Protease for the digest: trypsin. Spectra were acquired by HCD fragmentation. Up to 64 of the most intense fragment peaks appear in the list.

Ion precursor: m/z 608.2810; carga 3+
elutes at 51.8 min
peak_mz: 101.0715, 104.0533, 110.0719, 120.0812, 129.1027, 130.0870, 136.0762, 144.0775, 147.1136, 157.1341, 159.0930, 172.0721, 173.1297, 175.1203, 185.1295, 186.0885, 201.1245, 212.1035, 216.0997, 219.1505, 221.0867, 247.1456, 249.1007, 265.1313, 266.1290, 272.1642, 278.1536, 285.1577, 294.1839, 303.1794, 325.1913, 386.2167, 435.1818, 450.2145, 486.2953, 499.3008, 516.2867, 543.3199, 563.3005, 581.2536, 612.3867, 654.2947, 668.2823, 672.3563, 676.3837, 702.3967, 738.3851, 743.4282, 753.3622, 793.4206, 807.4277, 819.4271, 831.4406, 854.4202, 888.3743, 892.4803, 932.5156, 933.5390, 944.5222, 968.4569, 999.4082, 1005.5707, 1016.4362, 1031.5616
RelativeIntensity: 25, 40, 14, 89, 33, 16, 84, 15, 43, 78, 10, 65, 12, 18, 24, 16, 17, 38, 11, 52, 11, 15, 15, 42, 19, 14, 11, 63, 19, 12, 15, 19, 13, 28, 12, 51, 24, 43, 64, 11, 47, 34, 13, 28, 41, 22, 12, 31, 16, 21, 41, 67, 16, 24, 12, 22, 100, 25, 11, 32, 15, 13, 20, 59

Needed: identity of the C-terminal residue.
Arginine [R].

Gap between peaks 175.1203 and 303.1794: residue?
Measured gap 128.0591 versus residue mass 128.0586: a match to glutamine (Q).

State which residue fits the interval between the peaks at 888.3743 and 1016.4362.
The separation is 128.0619, consistent with glutamine (Q) at residue mass 128.0586.

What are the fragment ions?
175.12 (y1+), 303.18 (y2+), 450.21 (y3+), 563.30 (y4+), 676.38 (y5+), 807.43 (y6+), 266.13 (b2+), 581.25 (b4+), 668.28 (b5+), 888.37 (b7+), 1016.44 (b8+), 386.22 (y3-CH4SO+), 499.30 (y4-CH4SO+), 612.39 (y5-CH4SO+), 743.43 (y6-CH4SO+), 249.10 (b2-NH3+), 435.18 (b3-NH3+), 999.41 (b8-NH3+), 101.07 (a1+), 104.05 (imm. M), 110.07 (imm. H), 136.08 (imm. Y), 159.09 (imm. W)

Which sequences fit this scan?
QHWESYGQMLLM(+15.99)QR
Est. probability: 0.90

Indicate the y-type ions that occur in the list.
y1, y2, y3, y4, y5 and y6.